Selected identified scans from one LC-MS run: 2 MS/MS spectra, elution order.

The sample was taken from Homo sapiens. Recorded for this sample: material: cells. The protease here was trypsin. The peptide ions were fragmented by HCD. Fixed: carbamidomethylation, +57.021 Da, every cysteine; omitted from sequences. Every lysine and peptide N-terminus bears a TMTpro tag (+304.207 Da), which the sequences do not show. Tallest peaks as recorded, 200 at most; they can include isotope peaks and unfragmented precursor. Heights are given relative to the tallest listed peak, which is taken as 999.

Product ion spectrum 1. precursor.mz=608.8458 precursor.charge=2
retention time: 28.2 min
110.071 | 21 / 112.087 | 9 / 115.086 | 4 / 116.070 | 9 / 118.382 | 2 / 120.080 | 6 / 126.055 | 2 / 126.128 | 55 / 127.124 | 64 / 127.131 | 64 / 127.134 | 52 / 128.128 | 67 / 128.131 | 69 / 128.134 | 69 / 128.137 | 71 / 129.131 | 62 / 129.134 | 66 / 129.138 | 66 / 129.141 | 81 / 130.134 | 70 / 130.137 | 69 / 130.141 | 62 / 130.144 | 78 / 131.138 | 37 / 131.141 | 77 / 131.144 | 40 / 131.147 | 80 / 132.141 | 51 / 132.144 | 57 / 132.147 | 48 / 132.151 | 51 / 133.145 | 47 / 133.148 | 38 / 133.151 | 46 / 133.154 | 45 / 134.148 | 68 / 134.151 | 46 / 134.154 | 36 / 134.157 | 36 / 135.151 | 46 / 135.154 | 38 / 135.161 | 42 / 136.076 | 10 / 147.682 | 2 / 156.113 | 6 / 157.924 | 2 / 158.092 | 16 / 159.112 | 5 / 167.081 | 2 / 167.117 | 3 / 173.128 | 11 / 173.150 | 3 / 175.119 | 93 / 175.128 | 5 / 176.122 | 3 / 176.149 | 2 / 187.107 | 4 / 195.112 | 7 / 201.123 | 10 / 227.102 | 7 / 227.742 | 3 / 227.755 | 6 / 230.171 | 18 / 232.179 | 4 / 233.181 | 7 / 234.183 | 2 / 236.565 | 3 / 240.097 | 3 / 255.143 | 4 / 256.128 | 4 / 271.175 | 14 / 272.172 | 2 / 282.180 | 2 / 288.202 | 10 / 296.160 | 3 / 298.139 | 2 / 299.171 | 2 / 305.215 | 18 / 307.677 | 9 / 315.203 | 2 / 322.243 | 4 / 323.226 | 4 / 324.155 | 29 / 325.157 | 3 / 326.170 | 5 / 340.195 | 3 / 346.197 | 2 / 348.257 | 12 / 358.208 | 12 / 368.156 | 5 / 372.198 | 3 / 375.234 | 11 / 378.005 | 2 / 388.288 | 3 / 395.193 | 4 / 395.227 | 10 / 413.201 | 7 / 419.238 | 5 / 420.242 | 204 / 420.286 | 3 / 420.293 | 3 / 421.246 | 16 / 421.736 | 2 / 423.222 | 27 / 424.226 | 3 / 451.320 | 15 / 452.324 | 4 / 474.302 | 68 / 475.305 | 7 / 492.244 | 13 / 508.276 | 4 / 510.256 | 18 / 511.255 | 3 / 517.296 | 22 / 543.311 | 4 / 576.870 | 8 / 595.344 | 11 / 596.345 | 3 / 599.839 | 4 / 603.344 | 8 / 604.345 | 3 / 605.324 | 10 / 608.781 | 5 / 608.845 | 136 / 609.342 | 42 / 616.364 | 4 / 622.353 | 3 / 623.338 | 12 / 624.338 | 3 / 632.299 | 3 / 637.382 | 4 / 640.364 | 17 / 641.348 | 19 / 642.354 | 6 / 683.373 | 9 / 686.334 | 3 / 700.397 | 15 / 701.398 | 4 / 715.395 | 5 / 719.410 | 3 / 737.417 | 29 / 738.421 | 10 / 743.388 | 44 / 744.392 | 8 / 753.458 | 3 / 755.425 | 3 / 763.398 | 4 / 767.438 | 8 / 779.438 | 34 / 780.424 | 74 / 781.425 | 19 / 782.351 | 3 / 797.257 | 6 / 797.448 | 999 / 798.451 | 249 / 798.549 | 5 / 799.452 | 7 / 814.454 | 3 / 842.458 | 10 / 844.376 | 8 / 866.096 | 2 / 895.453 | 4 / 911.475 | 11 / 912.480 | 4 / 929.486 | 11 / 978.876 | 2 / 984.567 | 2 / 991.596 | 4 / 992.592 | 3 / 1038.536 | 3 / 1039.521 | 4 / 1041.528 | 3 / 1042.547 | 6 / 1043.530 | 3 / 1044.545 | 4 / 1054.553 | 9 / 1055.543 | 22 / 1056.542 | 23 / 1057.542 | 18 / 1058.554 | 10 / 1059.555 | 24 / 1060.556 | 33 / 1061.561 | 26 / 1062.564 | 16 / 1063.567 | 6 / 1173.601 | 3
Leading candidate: DPPEVSLR
Certainty: 99%
Competing matches: none close
Annotation:
immonium R-NH3	112.087
tag reporter	126.128
tag reporter	127.124
tag reporter	127.131
tag reporter	127.134
tag reporter	128.128
tag reporter	128.131
tag reporter	128.134
tag reporter	128.137
tag reporter	129.131
tag reporter	129.134
tag reporter	129.138
tag reporter	129.141
tag reporter	130.134
tag reporter	130.137
tag reporter	130.141
tag reporter	130.144
tag reporter	131.138
tag reporter	131.141
tag reporter	131.144
tag reporter	131.147
tag reporter	132.141
tag reporter	132.144
tag reporter	132.147
tag reporter	132.151
tag reporter	133.145
tag reporter	133.148
tag reporter	133.151
tag reporter	133.154
tag reporter	134.148
tag reporter	134.151
tag reporter	134.154
tag reporter	134.157
tag reporter	135.151
tag reporter	135.154
tag reporter	135.161
y1-NH3	158.092
internal VS-CO	159.112
internal PP-CO	167.117
internal SL-CO	173.128
y1	175.119
y1 iso1	176.122
internal VS	187.107
internal PP	195.112
internal SL	201.123
internal PE	227.102
y2-NH3	271.175
y2	288.202
cleaved tag	305.215
internal PPE	324.155
internal PPE iso1	325.157
internal PEV	326.170
y3-NH3	358.208
y3	375.234
internal PEVS	413.201
b1	420.242
b1 iso1	421.246
internal PPEV	423.222
internal PPEV iso1	424.226
y4	474.302
y4 iso1	475.305
internal PPEVS	510.256
internal PPEVS iso1	511.255
b2	517.296
precursor-H2O^2+	599.839
y5	603.344
y5 iso1	604.345
precursor^2+	608.845
precursor^2+ iso1	609.342
internal PPEVSL	623.338
internal PPEVSL iso1	624.338
y6-NH3	683.373
y6	700.397
y6 iso1	701.398
a4	715.395
b4	743.388
b4 iso1	744.392
y7-H2O	779.438
y7-NH3	780.424
y7-NH3 iso1	781.425
y7	797.448
y7 iso1	798.451
y7 iso2	799.452
b5	842.458
b6-H2O	911.475
b6-H2O iso1	912.480
b6	929.486

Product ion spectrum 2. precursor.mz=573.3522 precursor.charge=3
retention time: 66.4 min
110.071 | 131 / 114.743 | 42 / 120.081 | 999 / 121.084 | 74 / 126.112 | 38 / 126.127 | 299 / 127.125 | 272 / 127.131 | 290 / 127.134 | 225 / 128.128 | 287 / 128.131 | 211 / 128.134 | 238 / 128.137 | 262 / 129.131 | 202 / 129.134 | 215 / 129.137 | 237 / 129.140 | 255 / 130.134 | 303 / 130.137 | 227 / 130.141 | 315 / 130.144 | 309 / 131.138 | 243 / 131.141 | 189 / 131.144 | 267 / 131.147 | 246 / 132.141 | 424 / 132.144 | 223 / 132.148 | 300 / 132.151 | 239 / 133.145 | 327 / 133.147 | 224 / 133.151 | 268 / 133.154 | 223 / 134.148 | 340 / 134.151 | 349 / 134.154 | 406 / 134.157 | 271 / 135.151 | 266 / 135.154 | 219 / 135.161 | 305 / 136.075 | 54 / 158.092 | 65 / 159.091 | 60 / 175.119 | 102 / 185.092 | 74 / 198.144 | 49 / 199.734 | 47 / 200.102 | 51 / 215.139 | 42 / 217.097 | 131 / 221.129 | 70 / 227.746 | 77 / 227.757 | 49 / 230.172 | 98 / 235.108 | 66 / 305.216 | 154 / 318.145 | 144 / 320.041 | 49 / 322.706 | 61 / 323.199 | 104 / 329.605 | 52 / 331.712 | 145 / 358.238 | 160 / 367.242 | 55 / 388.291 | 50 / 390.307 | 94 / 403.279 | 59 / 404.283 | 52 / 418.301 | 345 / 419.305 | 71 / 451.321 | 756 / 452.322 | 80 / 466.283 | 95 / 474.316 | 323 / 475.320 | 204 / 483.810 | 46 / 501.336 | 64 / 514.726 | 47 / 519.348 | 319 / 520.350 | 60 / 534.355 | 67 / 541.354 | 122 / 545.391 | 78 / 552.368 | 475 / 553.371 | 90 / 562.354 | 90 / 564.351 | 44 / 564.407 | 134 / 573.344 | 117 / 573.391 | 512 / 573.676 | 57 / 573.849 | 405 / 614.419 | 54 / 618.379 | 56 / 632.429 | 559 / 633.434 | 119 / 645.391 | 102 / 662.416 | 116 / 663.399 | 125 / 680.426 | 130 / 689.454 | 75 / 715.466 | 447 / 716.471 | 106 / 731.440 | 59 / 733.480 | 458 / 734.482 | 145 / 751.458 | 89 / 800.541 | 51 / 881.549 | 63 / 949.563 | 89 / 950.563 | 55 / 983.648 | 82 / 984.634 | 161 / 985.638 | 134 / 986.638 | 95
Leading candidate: LTLTFSAQTK
Certainty: 99%
Competing matches: none close
Annotation:
immonium F	120.081
immonium F iso1	121.084
tag reporter	126.127
tag reporter	127.125
tag reporter	127.131
tag reporter	127.134
tag reporter	128.128
tag reporter	128.131
tag reporter	128.134
tag reporter	128.137
tag reporter	129.131
tag reporter	129.134
tag reporter	129.137
tag reporter	129.140
tag reporter	130.134
tag reporter	130.137
tag reporter	130.141
tag reporter	130.144
tag reporter	131.138
tag reporter	131.141
tag reporter	131.144
tag reporter	131.147
tag reporter	132.141
tag reporter	132.144
tag reporter	132.148
tag reporter	132.151
tag reporter	133.145
tag reporter	133.147
tag reporter	133.151
tag reporter	133.154
tag reporter	134.148
tag reporter	134.151
tag reporter	134.154
tag reporter	134.157
tag reporter	135.151
tag reporter	135.154
tag reporter	135.161
internal AQ	200.102
internal TL	215.139
internal FS-H2O	217.097
internal FS	235.108
cleaved tag	305.216
y3-H2O^2+	331.712
a1	390.307
b1	418.301
b1 iso1	419.305
y1	451.321
y1 iso1	452.322
b2-H2O	501.336
b2	519.348
b2 iso1	520.350
y2-H2O	534.355
y2	552.368
y2 iso1	553.371
b3-H2O	614.419
b3	632.429
b3 iso1	633.434
y3-H2O	662.416
y3-NH3	663.399
y3	680.426
b4-H2O	715.466
b4-H2O iso1	716.471
b4	733.480
b4 iso1	734.482
y4	751.458
b6-H2O	949.563
b6-H2O iso1	950.563